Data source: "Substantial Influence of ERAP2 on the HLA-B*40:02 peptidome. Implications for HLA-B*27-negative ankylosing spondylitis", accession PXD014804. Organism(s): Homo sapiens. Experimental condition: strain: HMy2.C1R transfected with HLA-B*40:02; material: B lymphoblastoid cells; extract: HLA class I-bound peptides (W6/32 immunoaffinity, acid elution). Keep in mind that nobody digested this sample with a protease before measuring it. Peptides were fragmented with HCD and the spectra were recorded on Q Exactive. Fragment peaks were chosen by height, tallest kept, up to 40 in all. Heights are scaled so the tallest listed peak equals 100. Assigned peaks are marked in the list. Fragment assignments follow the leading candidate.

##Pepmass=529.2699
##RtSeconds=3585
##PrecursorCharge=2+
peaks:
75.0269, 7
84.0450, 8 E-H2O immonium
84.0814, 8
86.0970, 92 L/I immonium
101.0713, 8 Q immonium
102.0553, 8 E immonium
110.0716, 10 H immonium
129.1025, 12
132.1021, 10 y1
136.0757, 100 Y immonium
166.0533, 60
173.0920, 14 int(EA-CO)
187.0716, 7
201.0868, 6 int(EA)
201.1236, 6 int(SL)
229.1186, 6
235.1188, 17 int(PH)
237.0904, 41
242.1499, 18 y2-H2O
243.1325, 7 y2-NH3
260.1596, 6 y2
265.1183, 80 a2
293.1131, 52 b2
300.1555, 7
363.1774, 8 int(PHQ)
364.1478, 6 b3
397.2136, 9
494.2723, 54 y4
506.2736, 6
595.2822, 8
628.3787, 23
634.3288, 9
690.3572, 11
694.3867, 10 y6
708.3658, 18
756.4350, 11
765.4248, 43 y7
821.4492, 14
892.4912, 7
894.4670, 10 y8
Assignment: YEASLPHQI
Posterior probability: 99%
Modified residues: none
Monoisotopic mass: 1056.5240 Da
Intensity explained: 68%
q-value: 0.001
Species: Homo sapiens
Order not fixed by the main ion series: S4-L5, P6-H7